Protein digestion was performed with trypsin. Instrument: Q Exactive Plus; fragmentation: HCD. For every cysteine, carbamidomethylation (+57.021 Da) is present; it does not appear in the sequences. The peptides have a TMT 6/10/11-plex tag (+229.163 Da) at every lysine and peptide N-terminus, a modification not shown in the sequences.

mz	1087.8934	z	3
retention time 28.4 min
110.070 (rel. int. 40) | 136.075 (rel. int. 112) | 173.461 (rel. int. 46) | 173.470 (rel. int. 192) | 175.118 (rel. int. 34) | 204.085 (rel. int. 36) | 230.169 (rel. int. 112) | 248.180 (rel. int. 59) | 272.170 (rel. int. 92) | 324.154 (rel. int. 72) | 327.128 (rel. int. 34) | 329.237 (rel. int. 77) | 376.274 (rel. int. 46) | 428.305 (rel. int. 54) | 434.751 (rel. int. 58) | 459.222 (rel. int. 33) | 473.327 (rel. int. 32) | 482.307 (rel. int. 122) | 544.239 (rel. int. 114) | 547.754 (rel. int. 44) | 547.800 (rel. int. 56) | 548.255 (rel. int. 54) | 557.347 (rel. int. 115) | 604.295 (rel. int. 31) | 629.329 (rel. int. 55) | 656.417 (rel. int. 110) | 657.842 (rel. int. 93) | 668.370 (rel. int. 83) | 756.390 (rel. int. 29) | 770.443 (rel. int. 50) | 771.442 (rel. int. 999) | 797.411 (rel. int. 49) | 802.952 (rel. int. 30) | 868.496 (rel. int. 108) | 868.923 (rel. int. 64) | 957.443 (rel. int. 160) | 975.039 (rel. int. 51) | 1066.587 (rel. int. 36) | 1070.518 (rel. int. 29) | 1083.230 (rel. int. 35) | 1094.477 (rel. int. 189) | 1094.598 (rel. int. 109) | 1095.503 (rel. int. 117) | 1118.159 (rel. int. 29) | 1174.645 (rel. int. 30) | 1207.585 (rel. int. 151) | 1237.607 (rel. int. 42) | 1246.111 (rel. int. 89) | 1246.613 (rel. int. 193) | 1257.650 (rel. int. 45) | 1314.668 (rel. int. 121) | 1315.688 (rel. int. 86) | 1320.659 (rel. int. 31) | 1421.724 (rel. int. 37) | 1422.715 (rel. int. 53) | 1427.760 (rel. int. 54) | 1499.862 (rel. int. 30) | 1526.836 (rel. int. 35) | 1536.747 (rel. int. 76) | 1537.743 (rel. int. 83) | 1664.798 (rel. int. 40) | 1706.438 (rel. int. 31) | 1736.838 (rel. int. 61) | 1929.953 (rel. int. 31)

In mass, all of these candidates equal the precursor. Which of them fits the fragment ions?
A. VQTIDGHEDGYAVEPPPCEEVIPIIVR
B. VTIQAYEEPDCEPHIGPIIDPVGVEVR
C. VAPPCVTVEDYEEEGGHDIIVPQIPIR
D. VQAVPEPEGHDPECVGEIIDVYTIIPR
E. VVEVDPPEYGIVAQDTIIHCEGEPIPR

Best fit: E
Match counts for b and y ions: 2 for A, 3 for B, 2 for C, 3 for D and 25 for E.

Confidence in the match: very high, 99%
Annotation: 110.070 -> immonium H; 136.075 -> immonium Y; 175.118 -> y_1; 230.169 -> tag ion; 272.170 -> y_2; 324.154 -> int PPE; 329.237 -> b_1; 428.305 -> b_2; 482.307 -> y_4; 544.239 -> int PPEYG; 547.754 -> y_9++; 548.255 -> y_9++ iso1; 557.347 -> b_3; 604.295 -> y_10++; 656.417 -> b_4; 668.370 -> y_6; 771.442 -> b_5; 797.411 -> y_7; 868.496 -> b_6; 957.443 -> y_8; 1066.587 -> a_8; 1094.598 -> b_8; 1207.585 -> y_10; 1237.607 -> y_22-NH3++; 1246.111 -> y_22++; 1246.613 -> y_22++ iso1; 1257.650 -> b_9; 1314.668 -> b_10; 1320.659 -> y_11; 1421.724 -> y_12; 1422.715 -> y_12 iso1; 1427.760 -> b_11; 1526.836 -> b_12; 1536.747 -> y_13; 1537.743 -> y_13 iso1; 1664.798 -> y_14